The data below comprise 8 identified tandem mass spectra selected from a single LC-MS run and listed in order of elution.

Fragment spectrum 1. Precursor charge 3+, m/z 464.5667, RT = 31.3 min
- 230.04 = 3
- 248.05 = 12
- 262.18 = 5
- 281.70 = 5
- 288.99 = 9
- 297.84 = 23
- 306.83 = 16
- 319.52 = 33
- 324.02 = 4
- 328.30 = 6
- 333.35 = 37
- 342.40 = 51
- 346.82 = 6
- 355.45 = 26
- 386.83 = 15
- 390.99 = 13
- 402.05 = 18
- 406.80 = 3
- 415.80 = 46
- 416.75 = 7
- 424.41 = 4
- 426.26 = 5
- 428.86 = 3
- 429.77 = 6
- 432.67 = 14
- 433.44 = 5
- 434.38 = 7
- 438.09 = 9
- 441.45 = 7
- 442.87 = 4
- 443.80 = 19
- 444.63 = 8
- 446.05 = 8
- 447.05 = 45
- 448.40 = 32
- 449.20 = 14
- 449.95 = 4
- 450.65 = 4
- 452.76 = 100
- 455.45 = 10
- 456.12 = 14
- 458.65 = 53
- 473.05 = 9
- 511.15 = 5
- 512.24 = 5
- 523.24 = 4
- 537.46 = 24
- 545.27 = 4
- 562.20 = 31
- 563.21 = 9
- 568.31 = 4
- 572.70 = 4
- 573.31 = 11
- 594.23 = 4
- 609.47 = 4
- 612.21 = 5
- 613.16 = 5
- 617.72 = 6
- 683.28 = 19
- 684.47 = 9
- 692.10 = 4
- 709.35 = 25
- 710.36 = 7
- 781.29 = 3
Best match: [TMT6plex]-HGSTAFNEGSR
Conf.: 0.99
PTMs: a TMT 6/10/11-plex tag on the N-terminus; Molecular formula: C55[13C]4H91N18[15N]O20; Bonds covered: 9 of 10; Protein match: Histidine phosphatase family protein (PAPYR_4111, A0ABQ8UPT9); Order not shown by the fragments: H1-G2
Explained peaks:
y2+	262.18
y4+	448.40
y5+	562.20
y5++	281.70
y6+	709.35
y6++	355.45
y7++	390.99
y8++	441.45
b2+	424.41
b3+	511.15
b4+	612.21
b4++	306.83
b5+	683.28
b5++	342.40
b6++	415.80
b7++	473.05
b8++	537.46
b10++	609.47
b5-H2O++	333.35
p-H2O+++	458.65
y4+ 13C	449.20
y5+ 13C	563.21
b5+ 13C	684.47
y6+ 13C	710.36

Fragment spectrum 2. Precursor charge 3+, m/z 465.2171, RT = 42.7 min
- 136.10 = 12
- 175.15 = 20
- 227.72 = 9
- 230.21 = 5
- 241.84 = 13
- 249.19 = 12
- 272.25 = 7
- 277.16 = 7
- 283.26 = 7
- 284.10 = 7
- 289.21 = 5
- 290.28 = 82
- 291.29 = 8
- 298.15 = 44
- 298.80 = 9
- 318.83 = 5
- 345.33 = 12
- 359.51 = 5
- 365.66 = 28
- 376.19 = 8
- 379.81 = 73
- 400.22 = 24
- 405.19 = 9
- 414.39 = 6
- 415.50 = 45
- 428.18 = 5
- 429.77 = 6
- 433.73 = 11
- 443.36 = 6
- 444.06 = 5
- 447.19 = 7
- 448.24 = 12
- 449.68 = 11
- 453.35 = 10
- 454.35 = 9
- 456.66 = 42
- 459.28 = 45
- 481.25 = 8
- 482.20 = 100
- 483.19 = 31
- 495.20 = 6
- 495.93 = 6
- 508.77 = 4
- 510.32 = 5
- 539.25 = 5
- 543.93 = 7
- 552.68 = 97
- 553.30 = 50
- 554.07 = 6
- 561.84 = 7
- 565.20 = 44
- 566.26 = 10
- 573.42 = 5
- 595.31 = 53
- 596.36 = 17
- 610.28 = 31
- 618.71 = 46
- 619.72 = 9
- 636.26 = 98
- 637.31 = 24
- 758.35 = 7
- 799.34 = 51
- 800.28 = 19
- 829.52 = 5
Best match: [TMT6plex]-DHLYAC[Carbamidomethyl]DDR
Conf.: 0.99
PTMs: a TMT 6/10/11-plex tag on the N-terminus and carbamidomethylation on C6; Molecular formula: C55[13C]4H89N16[15N]O20S; Bonds covered: 8 of 8; Protein match: Soluble calcium-activated nucleotidase 1 (PAPYR_2340, A0ABQ8UVA0); Order not shown by the fragments: none
Explained peaks:
y1+	175.15
y2+	290.28
y3+	405.19
y4+	565.20
y4++	283.26
y5+	636.26
y5++	318.83
y6+	799.34
y6++	400.22
y7++	456.66
b1+	345.33
b2+	482.20
b2++	241.84
b3+	595.31
b3++	298.15
b4+	758.35
b4++	379.81
b5+	829.52
b5++	415.50
b6++	495.20
b7++	552.68
b8++	610.28
p-H2O+++	459.28
immonium Y	136.10
b2+ 13C	483.19
y4+ 13C	566.26
b3+ 13C	596.36
y5+ 13C	637.31
y6+ 13C	800.28

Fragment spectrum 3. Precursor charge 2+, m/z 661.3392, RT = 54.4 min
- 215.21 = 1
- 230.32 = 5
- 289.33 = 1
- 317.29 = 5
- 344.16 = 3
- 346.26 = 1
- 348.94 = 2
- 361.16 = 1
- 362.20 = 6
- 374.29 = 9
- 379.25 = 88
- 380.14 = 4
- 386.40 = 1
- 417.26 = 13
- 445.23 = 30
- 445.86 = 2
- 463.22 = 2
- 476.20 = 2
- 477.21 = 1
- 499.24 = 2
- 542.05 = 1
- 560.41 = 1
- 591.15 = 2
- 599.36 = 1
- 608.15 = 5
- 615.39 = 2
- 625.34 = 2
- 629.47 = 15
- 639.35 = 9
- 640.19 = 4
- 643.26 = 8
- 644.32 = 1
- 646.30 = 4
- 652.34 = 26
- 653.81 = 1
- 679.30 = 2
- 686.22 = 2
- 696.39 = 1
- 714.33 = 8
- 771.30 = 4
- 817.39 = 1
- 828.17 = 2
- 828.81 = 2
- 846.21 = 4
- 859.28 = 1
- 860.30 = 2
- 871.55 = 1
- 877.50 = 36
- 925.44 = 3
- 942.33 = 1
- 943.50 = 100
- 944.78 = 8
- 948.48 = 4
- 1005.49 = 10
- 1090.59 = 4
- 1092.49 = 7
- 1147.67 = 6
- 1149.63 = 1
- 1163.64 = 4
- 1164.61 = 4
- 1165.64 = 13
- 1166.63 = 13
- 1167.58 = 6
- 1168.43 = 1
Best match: [TMT6plex]-SGAPTAGGDFGR
Conf.: 0.99
PTMs: a TMT 6/10/11-plex tag on the N-terminus; Molecular formula: C53[13C]4H89N16[15N]O19; Bonds covered: 9 of 11; Protein match: F-box domain-containing protein (PAPYR_1809, A0ABQ8UY73); Order not shown by the fragments: P4-T5, G8-D9
Explained peaks:
y3+	379.25
y6+	608.15
y7+	679.30
y9+	877.50
y10+	948.48
y11+	1005.49
b1+	317.29
b2+	374.29
b3+	445.23
b5+	643.26
b6+	714.33
b7+	771.30
b9+	943.50
b10+	1090.59
b11+	1147.67
y3-NH3+	362.20
y6-NH3+	591.15
y9-NH3+	860.30
b9-H2O+	925.44
a3+	417.26
p-H2O++	652.34
y3+ 13C	380.14
b5+ 13C	644.32

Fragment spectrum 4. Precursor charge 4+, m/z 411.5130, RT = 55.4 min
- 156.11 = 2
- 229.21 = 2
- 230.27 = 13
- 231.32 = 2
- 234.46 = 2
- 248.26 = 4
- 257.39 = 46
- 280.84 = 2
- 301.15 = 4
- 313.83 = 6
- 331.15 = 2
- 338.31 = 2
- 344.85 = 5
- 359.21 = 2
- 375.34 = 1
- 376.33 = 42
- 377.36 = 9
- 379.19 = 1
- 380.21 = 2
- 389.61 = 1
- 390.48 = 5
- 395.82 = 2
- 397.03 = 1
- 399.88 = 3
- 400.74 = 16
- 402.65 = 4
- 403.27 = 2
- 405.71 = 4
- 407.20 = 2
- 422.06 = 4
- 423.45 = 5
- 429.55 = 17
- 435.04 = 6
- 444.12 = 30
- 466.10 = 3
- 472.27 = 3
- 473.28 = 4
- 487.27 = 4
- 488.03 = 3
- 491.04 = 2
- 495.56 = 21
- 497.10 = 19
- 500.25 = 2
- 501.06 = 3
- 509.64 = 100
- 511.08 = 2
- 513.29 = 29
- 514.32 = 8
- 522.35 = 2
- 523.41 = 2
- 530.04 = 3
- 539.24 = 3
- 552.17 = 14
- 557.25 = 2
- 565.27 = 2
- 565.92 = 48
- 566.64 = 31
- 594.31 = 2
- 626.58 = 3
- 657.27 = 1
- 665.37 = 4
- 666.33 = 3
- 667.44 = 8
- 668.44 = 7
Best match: [TMT6plex]-K[TMT6plex]TPTMIHK[TMT6plex]
Conf.: 0.99
PTMs: a TMT 6/10/11-plex tag on the N-terminus, a TMT 6/10/11-plex tag on K1 and a TMT 6/10/11-plex tag on K8; Molecular formula: C66[13C]12H134N15[15N]3O17S; Bonds covered: 5 of 7; Protein match: Nucleolar GTP-binding protein 1 (PAPYR_7675, A0ABQ8UF03); Order not shown by the fragments: K1-P3
Explained peaks:
y1+	376.33
y2+	513.29
y2++	257.39
y5++	429.55
b4++	444.12
b5++	509.64
b6++	565.92
y1+ 13C	377.36
y2+ 13C	514.32

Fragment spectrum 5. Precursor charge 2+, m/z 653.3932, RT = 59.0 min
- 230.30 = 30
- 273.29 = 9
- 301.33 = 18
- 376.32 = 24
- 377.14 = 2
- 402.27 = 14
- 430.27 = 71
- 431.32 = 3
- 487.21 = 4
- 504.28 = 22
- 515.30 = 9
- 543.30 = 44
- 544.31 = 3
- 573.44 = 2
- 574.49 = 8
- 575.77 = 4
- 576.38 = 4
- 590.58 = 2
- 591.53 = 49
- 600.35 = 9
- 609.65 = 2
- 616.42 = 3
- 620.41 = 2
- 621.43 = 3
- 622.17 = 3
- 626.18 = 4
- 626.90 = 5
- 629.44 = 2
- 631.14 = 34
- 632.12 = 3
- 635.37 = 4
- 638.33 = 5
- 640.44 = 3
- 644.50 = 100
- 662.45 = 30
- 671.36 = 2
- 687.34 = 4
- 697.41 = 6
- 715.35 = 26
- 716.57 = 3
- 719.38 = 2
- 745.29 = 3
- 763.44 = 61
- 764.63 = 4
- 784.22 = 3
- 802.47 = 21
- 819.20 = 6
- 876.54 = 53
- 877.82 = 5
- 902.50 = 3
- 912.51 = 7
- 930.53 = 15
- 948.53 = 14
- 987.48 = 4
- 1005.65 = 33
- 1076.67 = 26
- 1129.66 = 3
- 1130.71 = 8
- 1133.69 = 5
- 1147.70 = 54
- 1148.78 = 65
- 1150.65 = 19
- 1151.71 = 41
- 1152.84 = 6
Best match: [TMT6plex]-AELTASQK[TMT6plex]
Conf.: 0.99
PTMs: a TMT 6/10/11-plex tag on the N-terminus and a TMT 6/10/11-plex tag on K8; Molecular formula: C51[13C]8H102N12[15N]2O18; Bonds covered: 7 of 7; Protein match: Dynein heavy chain (PAPYR_11509, A0ABQ8U988); Order not shown by the fragments: none
Explained peaks:
y1+	376.32
y2+	504.28
y3+	591.53
y4+	662.45
y5+	763.44
y6+	876.54
y7+	1005.65
b1+	301.33
b2+	430.27
b3+	543.30
b5+	715.35
b6+	802.47
b7+	930.53
y3-H2O+	573.44
b5-H2O+	697.41
b7-H2O+	912.51
a1+	273.29
a2+	402.27
a3+	515.30
a4+	616.42
a7+	902.50
p-H2O++	644.50
y1+ 13C	377.14
b2+ 13C	431.32
b3+ 13C	544.31
y5+ 13C	764.63

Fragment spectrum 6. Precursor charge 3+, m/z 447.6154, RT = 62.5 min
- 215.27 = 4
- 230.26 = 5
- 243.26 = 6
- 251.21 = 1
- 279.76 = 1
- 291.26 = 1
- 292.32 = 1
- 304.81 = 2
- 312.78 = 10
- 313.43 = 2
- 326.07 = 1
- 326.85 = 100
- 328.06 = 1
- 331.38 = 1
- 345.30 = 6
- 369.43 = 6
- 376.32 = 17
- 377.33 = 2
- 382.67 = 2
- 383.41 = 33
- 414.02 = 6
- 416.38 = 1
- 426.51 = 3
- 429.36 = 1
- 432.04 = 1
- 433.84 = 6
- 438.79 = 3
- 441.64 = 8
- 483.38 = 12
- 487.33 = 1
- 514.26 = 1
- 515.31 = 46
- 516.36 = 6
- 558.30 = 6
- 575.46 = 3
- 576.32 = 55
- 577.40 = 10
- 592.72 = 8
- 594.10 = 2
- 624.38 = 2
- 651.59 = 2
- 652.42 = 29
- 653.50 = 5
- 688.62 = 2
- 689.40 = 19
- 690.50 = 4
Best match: [TMT6plex]-TLAHLEAK[TMT6plex]
Conf.: 0.99
PTMs: a TMT 6/10/11-plex tag on the N-terminus and a TMT 6/10/11-plex tag on K8; Molecular formula: C55[13C]8H107N13[15N]2O16; Bonds covered: 4 of 7; Protein match: Vacuolar protein sorting-associated protein 35 (PAPYR_12477, A0ABQ8U1U7); Order not shown by the fragments: T1-A3, E6-A7
Explained peaks:
y1+	376.32
y3+	576.32
y4+	689.40
y4++	345.30
b3+	515.31
b4+	652.42
b4++	326.85
b5++	383.41
b7++	483.38
y3-H2O+	558.30
y1+ 13C	377.33
b3+ 13C	516.36
y3+ 13C	577.40
b4+ 13C	653.50
y4+ 13C	690.50

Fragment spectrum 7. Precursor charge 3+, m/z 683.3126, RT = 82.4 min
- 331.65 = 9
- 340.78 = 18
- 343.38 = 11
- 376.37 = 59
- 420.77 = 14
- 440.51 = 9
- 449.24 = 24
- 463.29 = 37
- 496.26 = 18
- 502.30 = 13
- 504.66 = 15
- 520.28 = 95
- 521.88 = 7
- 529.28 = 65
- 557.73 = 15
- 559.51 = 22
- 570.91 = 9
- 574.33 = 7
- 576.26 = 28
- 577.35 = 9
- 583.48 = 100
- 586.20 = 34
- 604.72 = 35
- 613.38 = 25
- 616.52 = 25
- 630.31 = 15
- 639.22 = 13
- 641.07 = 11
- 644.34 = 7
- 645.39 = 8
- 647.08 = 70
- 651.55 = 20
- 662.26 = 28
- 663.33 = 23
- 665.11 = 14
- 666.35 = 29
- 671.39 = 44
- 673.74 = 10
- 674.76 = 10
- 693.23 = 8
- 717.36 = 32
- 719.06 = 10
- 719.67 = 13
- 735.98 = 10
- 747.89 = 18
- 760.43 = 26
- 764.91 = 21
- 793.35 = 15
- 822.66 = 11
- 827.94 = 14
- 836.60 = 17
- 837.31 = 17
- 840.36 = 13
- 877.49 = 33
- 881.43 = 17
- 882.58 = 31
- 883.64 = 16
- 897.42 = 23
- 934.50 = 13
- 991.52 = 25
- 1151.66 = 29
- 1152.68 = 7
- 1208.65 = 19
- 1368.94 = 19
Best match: [TMT6plex]-LWSTC[Carbamidomethyl]GGC[Carbamidomethyl]GC[Carbamidomethyl]C[Carbamidomethyl]GSK[TMT6plex]
Conf.: 0.99
PTMs: a TMT 6/10/11-plex tag on the N-terminus, carbamidomethylation on C5, carbamidomethylation on C8, carbamidomethylation on C10, carbamidomethylation on C11 and a TMT 6/10/11-plex tag on K14; Molecular formula: C77[13C]8H136N22[15N]2O26S4; Bonds covered: 13 of 13; Protein match: Ctype lysozyme/alpha-lactalbumin superfamily protein (PAPYR_6599, A0ABQ8UH89); Order not shown by the fragments: none
Explained peaks:
y1+	376.37
y2+	463.29
y3+	520.28
y4++	340.78
y5+	840.36
y5++	420.77
y6+	897.42
y6++	449.24
y8++	557.73
y9++	586.20
y10++	666.35
y12++	760.43
b1+	343.38
b3+	616.52
b5+	877.49
b6+	934.50
b7+	991.52
b7++	496.26
b8+	1151.66
b8++	576.26
b9+	1208.65
b9++	604.72
b11++	764.91
b12++	793.35
b13++	837.31
y3-H2O+	502.30
b13-H2O++	827.94
b2+ or y7++	529.28
b8+ 13C	1152.68

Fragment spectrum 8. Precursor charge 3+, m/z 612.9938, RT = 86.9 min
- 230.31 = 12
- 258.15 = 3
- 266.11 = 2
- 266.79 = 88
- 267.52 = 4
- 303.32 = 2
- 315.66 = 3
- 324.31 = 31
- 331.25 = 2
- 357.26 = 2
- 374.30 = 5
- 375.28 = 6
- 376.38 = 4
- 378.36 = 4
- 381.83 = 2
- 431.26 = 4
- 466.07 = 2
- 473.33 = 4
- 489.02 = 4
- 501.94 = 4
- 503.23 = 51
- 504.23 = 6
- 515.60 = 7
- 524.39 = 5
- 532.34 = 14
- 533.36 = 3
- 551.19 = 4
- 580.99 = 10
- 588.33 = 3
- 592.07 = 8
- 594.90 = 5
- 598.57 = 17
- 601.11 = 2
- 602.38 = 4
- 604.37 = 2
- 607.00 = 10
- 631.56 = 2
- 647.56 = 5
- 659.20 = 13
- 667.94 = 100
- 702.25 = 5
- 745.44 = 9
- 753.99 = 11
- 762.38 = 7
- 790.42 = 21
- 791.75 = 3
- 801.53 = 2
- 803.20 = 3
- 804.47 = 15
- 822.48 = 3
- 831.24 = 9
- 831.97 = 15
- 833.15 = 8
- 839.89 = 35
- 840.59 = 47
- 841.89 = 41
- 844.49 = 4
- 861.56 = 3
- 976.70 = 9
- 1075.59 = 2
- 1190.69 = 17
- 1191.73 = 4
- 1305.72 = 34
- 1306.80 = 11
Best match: [TMT6plex]-TGDVGMWVDDK[TMT6plex]R
Conf.: 0.99
PTMs: a TMT 6/10/11-plex tag on the N-terminus and a TMT 6/10/11-plex tag on K11; Molecular formula: C74[13C]8H131N19[15N]2O24S; Bonds covered: 9 of 11; Protein match: Long chain acyl-CoA synthetase 7 (PAPYR_4319, A0ABQ8UPX8); Order not shown by the fragments: G2-D3, G5-M6
Explained peaks:
y2+	532.34
y2++	266.79
y3+	647.56
y3++	324.31
y4+	762.38
y4++	381.83
y5+	861.56
y5++	431.26
y6++	524.39
y9++	667.94
y11++	753.99
b1+	331.25
b4+	602.38
b6+	790.42
b7+	976.70
b8+	1075.59
b9+	1190.69
b10+	1305.72
b11++	831.97
y5-NH3+	844.49
y7-H2O++	580.99
a1+	303.32
b3+ or y11+++	503.23
b5+ or y9-H2O++	659.20
p-H2O+++	607.00
y2+ 13C	533.36
b9+ 13C	1191.73
b10+ 13C	1306.80

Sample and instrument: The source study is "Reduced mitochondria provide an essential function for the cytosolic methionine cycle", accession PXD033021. Sample species: Paratrimastix pyriformis. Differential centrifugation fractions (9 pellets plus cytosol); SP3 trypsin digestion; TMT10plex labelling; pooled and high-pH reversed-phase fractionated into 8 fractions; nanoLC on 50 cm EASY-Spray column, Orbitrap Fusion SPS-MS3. Protein cleavage by trypsin. Spectra were acquired by CID fragmentation; the instrument was Orbitrap Fusion. The fragment scans are low resolution (about ±0.5 m/z).